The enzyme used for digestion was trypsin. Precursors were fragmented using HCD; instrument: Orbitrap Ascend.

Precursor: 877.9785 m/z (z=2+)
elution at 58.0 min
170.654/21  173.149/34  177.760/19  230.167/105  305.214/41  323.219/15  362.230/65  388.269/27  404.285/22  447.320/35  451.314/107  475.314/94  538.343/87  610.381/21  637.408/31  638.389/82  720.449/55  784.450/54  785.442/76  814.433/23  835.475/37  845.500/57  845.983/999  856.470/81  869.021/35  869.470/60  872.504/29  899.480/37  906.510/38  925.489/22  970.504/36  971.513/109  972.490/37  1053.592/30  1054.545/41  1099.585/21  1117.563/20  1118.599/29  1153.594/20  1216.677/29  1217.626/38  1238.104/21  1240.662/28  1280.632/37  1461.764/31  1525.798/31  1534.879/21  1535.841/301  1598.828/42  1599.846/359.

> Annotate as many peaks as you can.
y1 +K[TMTpro] 451.31, y2 +S 538.34, y3 +V 637.41, y4 +M[Oxidation] 784.45, y5 +D 899.48, y6 +A 970.50, y7 +F 1117.56, y8 +Y 1280.63, b1 +[TMTpro]-G 362.23, b2 +I 475.31, b3 +Y 638.39, b4 +F 785.44, b5 +A 856.47, b6 +D 971.51, b8 +M[Oxidation]V 1217.63, y4-CH4SO 720.45, y5-CH4SO 835.48, y6-CH4SO 906.51, y7-H2O 1099.59, b7-CH4SO 1054.55, a2 447.32, a3 610.38, precursor-NH3^2 869.47

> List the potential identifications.
- [TMTpro]-GIYFADM[Oxidation]VSK[TMTpro]	very high

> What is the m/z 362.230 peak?
Ion b1 is the peak at m/z 362.230: the first residue (G), charge 1+.

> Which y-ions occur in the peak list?
y1, y2, y3, y4, y5, y6, y7 and y8.

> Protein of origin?
Poly [ADP-ribose] polymerase 1 (PARP1, P09874, Homo sapiens), residues 894 to 903; the same sequence is also encoded elsewhere (other genes: 1).

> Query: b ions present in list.
b1, b2, b3, b4, b5, b6 and b8.